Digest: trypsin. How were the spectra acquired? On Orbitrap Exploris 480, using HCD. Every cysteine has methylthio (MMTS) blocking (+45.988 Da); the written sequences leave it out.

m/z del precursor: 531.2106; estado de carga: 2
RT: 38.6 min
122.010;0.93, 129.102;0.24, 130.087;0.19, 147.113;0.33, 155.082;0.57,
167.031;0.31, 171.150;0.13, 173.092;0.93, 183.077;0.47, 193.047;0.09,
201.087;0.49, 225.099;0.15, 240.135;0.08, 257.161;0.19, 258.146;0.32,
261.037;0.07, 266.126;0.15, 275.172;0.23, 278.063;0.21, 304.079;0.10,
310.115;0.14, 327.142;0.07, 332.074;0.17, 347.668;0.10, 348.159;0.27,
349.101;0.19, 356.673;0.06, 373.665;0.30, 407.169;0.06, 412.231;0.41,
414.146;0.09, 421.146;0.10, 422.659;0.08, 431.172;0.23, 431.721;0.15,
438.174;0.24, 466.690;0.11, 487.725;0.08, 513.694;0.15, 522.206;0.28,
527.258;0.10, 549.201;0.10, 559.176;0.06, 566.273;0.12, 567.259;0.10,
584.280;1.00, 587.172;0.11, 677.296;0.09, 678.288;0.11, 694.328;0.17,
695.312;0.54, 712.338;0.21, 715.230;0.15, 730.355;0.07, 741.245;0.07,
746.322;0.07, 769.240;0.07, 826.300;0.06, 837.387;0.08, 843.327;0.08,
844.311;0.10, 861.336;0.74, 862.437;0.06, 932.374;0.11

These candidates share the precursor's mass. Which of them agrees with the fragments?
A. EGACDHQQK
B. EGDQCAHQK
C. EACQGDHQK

Answer: C

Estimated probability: 99%
Annotated peaks:
129.102	y1-H2O
130.087	y1-NH3
147.113	y1
173.092	a2
183.077	b2-H2O
201.087	b2
257.161	y2-H2O
258.146	y2-NH3
266.126	internal HQ
275.172	y2
278.063	internal CQ
310.115	internal GDH
332.074	b3-H2O
347.668	y6-H2O^2
348.159	y6-NH3^2
349.101	internal ACQ
356.673	y6^2
412.231	y3
422.659	y7-NH3^2
431.172	y7^2
438.174	internal QGDH
466.690	y8^2
522.206	precursor-H2O^2
527.258	y4
566.273	y5-H2O
567.259	y5-NH3
584.280	y5
694.328	y6-H2O
695.312	y6-NH3
712.338	y6
769.240	b7-H2O
843.327	y7-H2O
844.311	y7-NH3
861.336	y7
932.374	y8